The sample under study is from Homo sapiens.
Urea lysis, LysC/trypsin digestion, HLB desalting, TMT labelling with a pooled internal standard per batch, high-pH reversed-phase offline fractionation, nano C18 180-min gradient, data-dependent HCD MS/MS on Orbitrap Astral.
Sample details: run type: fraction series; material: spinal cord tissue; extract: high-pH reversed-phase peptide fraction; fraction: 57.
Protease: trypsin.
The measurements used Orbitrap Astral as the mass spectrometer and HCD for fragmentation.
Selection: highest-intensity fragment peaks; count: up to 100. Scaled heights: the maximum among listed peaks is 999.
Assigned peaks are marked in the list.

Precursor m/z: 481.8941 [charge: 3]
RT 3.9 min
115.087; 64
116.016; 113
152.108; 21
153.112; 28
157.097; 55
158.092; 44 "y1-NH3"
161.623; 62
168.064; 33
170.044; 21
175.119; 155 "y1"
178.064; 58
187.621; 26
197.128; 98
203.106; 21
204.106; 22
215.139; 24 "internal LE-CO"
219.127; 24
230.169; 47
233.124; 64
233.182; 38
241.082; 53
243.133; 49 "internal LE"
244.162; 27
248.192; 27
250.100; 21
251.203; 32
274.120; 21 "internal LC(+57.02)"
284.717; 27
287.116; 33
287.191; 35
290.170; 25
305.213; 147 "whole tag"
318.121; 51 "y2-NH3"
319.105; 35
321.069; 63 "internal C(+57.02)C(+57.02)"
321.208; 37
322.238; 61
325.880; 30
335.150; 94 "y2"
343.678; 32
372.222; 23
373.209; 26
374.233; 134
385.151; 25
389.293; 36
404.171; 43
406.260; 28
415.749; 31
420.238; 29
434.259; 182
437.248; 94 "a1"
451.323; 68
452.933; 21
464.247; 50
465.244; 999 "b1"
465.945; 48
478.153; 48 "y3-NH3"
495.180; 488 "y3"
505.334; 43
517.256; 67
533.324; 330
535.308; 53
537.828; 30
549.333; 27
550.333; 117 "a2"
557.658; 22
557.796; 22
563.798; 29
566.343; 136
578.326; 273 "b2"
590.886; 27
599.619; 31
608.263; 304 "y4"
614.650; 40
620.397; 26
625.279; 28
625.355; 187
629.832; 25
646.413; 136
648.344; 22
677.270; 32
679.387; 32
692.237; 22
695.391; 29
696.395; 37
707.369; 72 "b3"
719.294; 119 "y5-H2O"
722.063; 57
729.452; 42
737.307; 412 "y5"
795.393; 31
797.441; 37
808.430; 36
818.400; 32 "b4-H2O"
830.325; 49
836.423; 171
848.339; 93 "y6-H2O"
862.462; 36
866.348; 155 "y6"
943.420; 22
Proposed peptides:
#1 (+304.21)-C(+57.02)LEELC(+57.02)C(+57.02)R (prob. 0.99)
Modified residues: a TMTpro tag on the N-terminus, carbamidomethylation on C1, carbamidomethylation on C6 and carbamidomethylation on C7 | Molecular formula: C51[13C]7H99N15[15N]2O19S3 | Intensity explained: 50% | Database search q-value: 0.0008 | Protein match: P2X purinoceptor 7 (P2RX7, Q99572) | Location: 493-500 | Stretches of unproven order: none